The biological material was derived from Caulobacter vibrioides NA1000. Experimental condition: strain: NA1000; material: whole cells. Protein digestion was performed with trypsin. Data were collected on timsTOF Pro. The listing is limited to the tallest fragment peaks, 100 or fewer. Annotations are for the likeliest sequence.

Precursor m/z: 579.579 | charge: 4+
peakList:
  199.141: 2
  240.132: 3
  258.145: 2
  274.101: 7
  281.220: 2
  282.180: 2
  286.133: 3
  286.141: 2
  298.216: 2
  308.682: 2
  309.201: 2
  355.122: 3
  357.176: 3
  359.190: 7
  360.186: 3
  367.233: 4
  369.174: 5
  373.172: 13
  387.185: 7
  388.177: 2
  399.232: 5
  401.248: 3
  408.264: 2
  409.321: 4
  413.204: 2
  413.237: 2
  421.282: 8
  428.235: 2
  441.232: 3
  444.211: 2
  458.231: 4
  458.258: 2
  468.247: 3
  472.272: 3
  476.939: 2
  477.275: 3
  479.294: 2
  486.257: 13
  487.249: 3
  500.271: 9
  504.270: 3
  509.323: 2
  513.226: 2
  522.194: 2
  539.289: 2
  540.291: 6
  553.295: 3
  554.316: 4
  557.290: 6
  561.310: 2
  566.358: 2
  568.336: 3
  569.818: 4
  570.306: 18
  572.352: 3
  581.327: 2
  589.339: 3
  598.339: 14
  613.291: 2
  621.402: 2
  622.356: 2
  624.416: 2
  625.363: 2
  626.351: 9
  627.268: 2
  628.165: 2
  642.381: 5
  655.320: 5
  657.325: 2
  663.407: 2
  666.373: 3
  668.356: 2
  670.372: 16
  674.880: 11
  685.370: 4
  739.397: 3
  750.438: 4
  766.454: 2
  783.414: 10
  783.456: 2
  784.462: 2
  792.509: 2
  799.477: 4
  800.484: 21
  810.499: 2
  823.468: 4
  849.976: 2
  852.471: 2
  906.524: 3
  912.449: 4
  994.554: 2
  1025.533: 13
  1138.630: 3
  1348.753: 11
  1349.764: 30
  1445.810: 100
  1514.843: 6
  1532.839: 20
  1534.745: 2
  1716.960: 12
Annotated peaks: 540.291 = y4, 655.320 = y5 +D, 783.414 = y6 +K, 912.449 = y7 +E, 1025.533 = y8 +L, 1138.630 = y9 +I, 569.818 = y9 2+, 626.351 = y10 2+ +L, 1348.753 = y11 +P, 674.880 = y11 2+, 1445.810 = y12 +P, 1532.839 = y13 +S, 823.468 = y14 2+ +L, 1716.960 = y15 +A, 258.145 = b3 +VTG, 373.172 = b4 +D, 486.257 = b5 +I, 670.372 = b7 +IA, 783.456 = b8 +L, 504.270 = y8-H2O 2+, 561.310 = y9-NH3 2+, 666.373 = y11-NH3 2+, 1514.843 = y13-H2O, 849.976 = y15-H2O 2+, 906.524 = y16-H2O 2+, 240.132 = b3-H2O, 468.247 = b5-H2O, 581.327 = b6-H2O, 852.471 = b9-H2O, 458.258 = a5, 642.381 = a7, 274.101 = int TGD, 286.141 = int GDI, 387.185 = int TGDI, 413.237 = int DIIA, 421.282 = int PPLI, 566.358 = int PLILE, 663.407 = int PPLILE
Match: VTGDIIALSPPLILEKDHIDR
How sure: 99%
PTMs: none
Share of listed intensity explained: 57%
Source protein: Omega-aminotransferase (aptA, Q9A3Q9)
Residues: 406-426
Observed mass: 2314.287 Da